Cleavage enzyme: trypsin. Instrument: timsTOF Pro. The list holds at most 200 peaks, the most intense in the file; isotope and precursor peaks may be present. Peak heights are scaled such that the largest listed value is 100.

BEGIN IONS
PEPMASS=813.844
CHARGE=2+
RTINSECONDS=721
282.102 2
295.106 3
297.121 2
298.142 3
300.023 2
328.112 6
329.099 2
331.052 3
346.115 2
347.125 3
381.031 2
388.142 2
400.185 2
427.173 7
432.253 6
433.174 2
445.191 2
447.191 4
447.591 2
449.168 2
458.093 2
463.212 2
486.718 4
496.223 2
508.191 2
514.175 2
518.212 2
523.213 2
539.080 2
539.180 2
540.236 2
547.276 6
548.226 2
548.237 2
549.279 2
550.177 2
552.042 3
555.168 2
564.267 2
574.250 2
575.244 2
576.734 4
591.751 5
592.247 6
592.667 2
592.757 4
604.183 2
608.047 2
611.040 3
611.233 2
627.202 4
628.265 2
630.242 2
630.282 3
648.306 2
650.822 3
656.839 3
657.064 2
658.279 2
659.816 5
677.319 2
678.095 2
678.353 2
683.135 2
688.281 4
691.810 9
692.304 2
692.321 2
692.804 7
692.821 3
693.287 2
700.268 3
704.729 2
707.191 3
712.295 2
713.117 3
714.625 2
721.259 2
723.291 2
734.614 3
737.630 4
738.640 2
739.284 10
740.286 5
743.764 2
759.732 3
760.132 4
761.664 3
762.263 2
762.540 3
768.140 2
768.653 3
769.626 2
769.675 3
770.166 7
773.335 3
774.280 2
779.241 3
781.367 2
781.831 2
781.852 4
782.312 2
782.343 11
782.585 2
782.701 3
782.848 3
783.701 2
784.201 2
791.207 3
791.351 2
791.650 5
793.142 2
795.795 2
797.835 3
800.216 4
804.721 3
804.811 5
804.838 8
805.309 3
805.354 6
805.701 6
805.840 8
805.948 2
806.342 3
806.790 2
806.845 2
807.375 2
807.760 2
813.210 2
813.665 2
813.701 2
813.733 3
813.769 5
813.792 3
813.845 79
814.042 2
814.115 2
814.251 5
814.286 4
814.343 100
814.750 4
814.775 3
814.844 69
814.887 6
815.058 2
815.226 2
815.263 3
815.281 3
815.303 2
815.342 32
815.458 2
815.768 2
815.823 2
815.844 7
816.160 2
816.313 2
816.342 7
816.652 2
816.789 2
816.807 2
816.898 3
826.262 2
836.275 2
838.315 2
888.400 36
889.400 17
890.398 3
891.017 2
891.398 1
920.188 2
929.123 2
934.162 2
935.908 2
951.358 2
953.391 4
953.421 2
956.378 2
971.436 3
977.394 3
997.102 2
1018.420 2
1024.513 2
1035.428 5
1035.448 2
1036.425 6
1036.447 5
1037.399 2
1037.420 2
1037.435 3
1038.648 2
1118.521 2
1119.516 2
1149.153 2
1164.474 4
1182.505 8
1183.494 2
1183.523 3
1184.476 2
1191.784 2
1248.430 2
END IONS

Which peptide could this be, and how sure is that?
EDTVFM[+15.9949]PDEDERK
How sure: almost certain

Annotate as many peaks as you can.
328.112 b3-H2O, 346.115 b3, 427.173 b4-H2O, 432.253 y3, 445.191 b4, 463.212 internal-DTVF, 518.212 y8++, 547.276 y4, 574.250 b5-H2O, 591.751 y9++, 592.247 b5, 659.816 y11-CH4SO++, 691.810 y11++, 739.284 b6, 740.286 b6 13C, 773.335 y6-H2O, 791.351 y6, 804.838 precursor-H2O++, 813.845 precursor++, 888.400 y7, 889.400 y7 13C, 890.398 y7 13C2, 891.398 y7 13C3, 951.358 b8, 971.436 y8-CH4SO, 1018.420 y8-NH3, 1035.448 y8, 1164.474 y9-H2O, 1182.505 y9

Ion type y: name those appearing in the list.
y3, y4, y6, y7, y8, y9 and y11.

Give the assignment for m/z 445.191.
m/z 445.191 corresponds to b4, i.e. the first 4 residues (EDTV), charge 1+.

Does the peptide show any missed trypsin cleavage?
The chain stayed uncut after R12, which makes 1.

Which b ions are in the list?
b3, b4, b5, b6 and b8.